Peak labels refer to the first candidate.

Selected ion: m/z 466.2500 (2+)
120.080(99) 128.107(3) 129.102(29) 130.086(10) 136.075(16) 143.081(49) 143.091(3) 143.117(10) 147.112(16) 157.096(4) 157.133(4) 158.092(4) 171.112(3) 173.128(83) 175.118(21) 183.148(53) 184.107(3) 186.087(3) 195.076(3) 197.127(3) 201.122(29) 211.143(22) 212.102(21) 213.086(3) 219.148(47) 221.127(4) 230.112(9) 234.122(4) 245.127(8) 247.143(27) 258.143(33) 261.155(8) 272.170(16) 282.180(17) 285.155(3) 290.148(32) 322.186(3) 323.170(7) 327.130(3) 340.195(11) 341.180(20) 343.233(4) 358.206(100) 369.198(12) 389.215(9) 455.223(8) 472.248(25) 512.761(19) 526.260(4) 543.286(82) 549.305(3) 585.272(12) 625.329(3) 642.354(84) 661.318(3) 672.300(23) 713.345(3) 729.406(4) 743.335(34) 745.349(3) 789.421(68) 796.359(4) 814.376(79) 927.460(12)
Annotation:
m/z 147.112: y1
m/z 261.155: y2
m/z 358.206: y3
m/z 472.248: y4
m/z 543.286: y5
m/z 642.354: y6
m/z 789.421: y7
m/z 143.081: b1
m/z 290.148: b2
m/z 389.215: b3
m/z 129.102: y1-H2O
m/z 130.086: y1-NH3
m/z 340.195: y3-H2O
m/z 341.180: y3-NH3
m/z 455.223: y4-NH3
m/z 526.260: y5-NH3
m/z 625.329: y6-NH3
m/z 143.117: VA-CO internal
m/z 158.092: AN-CO internal
m/z 171.112: VA internal
m/z 184.107: NP-CO internal
m/z 186.087: AN internal
m/z 212.102: NP internal
m/z 219.148: FV-CO internal
m/z 247.143: FV internal
m/z 285.155: VAN internal
m/z 120.080: imm(F)
Peptide: (+43.01)-VFVANPNK
Reliability: firm
Competing matches: none
Formula: C42H66N12O12
Theoretical neutral mass: 930.4923 Da
Precursor mass error: -7.4 ppm
Bonds covered: 7 of 7
Source protein: Calcium-binding protein 39 (CAB39, Q9Y376)
Order not fixed by the main ion series: none

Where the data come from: The sample derives from Homo sapiens. Recorded for this sample: run type: fraction series; strain: HEK293; material: cells; dose: 1 mg peptide; fraction: 04. The proteins underwent trypsin digestion. Tandem mass spectra were obtained by HCD.